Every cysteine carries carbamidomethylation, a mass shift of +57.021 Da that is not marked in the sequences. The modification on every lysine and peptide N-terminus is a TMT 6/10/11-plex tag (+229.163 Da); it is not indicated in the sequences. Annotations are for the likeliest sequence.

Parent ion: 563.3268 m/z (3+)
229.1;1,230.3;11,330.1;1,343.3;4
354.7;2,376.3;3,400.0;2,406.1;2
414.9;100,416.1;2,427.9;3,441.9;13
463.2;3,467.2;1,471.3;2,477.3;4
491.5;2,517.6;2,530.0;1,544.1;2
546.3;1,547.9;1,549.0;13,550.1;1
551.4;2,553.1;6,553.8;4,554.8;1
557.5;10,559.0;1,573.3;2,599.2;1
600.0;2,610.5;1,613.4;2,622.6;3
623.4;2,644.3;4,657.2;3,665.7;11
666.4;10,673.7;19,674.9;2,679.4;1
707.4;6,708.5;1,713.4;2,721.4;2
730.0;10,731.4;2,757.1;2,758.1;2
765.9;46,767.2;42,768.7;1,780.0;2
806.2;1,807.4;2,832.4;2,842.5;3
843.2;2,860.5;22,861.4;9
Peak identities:
376.3 y(1)
463.2 y(2)
707.4 y(4)
673.7 y(10)++
343.3 b(1)
644.3 b(4)
441.9 b(6)++
557.5 parent-H2O+++
708.5 y(4) isotope
Proposed sequence: ITVTSEVPFSK + a sodium ion in place of a proton (+21.982 Da) (site open), probability 40%
Precursor neutral mass: 1686.959 Da

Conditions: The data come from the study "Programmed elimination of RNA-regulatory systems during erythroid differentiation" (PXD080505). The study covers Homo sapiens and Mus musculus. The study asks how the CTLH (GID) ubiquitin ligase complex, directed by YPEL5, eliminates RNA-regulatory proteins during late erythropoiesis. These runs are the 12 basic reversed-phase fractions of one TMT-multiplexed proteomics experiment on sorted blood reticulocytes, apparently comparing mice deficient in UBE2H or MAEA (CTLH pathway components) with controls. Experimental condition: material: sorted blood reticulocytes; method: TMT multiplexed, SPS-MS3 with FAIMS; fraction: BPRP fraction 01. Digestion protease: trypsin. The data were collected using CID fragmentation. Fragment tolerance: 0.5 m/z.